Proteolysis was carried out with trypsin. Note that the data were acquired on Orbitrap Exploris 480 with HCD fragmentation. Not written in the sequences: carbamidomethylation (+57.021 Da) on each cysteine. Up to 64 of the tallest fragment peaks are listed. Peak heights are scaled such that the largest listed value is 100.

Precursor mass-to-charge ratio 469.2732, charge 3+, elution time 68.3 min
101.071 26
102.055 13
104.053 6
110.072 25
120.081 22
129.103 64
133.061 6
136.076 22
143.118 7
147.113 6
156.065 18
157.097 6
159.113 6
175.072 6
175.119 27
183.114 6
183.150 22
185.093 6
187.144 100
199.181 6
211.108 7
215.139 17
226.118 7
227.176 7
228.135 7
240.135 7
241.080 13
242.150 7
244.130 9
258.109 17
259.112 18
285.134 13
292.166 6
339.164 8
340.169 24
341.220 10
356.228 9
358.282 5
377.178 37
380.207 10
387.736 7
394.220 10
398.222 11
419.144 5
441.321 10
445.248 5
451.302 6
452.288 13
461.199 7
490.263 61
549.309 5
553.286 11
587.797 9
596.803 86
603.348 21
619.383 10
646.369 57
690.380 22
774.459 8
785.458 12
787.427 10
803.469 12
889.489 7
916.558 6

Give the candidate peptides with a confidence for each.
YKLITPSILSDR (firm)

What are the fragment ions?
- y1, 175.119
- y3, 377.178
- y4, 490.263
- y5, 603.348
- y6, 690.380
- y7, 787.427
- y7++, 394.220
- b2, 292.166
- b5, 619.383
- b7, 803.469
- b8, 916.558
- b7-H2O, 785.458
- Y immonium, 136.076

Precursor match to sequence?
The mass error is +0.1 ppm, as the calculated m/z is 469.2732.

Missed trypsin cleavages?
Total missed: 1 (after K2).